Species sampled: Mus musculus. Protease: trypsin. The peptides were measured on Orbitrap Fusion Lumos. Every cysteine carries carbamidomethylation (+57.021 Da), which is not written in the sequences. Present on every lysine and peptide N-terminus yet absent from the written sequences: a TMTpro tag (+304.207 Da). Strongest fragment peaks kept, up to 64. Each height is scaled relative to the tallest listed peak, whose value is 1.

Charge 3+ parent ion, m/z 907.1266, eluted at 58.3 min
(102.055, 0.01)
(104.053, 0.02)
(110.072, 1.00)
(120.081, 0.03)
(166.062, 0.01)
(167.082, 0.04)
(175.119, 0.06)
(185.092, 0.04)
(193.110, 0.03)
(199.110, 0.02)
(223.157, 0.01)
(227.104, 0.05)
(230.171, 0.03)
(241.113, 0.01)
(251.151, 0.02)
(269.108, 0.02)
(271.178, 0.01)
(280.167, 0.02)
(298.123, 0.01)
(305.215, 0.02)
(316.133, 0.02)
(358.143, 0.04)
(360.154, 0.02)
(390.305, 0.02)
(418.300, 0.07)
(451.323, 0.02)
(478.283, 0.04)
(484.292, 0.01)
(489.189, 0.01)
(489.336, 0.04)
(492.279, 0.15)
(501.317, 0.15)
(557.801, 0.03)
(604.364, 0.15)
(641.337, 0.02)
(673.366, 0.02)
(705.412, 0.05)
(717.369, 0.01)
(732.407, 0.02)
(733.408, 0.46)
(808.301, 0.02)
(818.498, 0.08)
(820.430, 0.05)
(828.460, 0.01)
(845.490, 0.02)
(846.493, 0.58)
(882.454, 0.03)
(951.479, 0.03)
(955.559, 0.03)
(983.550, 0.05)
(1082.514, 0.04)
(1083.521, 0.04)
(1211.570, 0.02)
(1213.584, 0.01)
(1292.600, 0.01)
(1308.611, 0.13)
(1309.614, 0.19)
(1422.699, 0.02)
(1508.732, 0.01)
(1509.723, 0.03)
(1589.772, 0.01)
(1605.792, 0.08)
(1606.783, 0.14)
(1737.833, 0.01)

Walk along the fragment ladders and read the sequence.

For the precursor at m/z 907.1266 in charge state 3+, the neutral mass is 2718.358 Da.

Series: y; read from: C-terminus; start: water plus a proton (19.018):
y1 175.119: +156.101 = R
y? 501.317: +326.198 = a gap of unknown composition
y? 673.366: +172.049 = tentatively D + G, order unknown
y? 820.430: +147.064 = F
y? 951.479: +131.049 = M
y? 1082.514: +131.035 = M
y? 1211.570: +129.056 = E
y? 1308.611: +97.041 = P
y? 1508.732: +200.121 = tentatively L/I + S, or T + V, order unknown
y? 1605.792: +97.060 = P
Whole peptide (MH+) minus the last y ion: 1113.57 = a gap of unknown composition

Here is the b series, read from the N-terminus and starting from a proton (1.007):
b1 418.300: +417.293 = L/I with the terminal +304.21
b2 489.336: +71.036 = A
b3 604.364: +115.028 = D
b4 733.408: +129.044 = E
b5 846.493: +113.085 = L/I
b6 983.550: +137.057 = H

Given the precursor mass, the b ion at 983.550 and the y ion at 1605.792 break bonds that are 131.03 apart: M

Reading, N- to C-terminus: LADELHMP{200.121}PEMMF{172.049}{326.198}R (unresolved stretches are given as masses). Any L could be I.

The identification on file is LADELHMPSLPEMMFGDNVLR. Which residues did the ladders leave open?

- SL: calculated 200.116, observed 200.121
- GD: calculated 172.048, observed 172.049
- NVL: calculated 326.195, observed 326.198
Calculated mass 2718.350 Da; observed 2718.358 Da.

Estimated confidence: secure
Interpreted peaks: 175.119: y1, 501.317: y4, 673.366: y6, 820.430: y7, 951.479: y8, 1082.514: y9, 1211.570: y10, 1308.611: y11, 1508.732: y13, 1605.792: y14, 418.300: b1, 489.336: b2, 604.364: b3, 733.408: b4, 846.493: b5, 983.550: b6, 492.279: b6(2+), 557.801: b7(2+), 271.178: y2-17, 484.292: y4-17, 390.305: a1, 705.412: a4, 818.498: a5, 955.559: a6, 167.082: int PS-18, 185.092: int PS, 199.110: int PE-28, 223.157: int LH-28, 227.104: int PE, 241.113: int HM-28, 251.151: int LH, 269.108: int HM, 298.123: int MPS-18, 316.133: int MPS, 358.143: int PEM, 489.189: int PEMM, 102.055: imm. E, 104.053: imm. M, 110.072: imm. H, 120.081: imm. F, 305.215: whole tag, 1083.521: y9 isotope, 1309.614: y11 isotope, 1509.723: y13 isotope, 1606.783: y14 isotope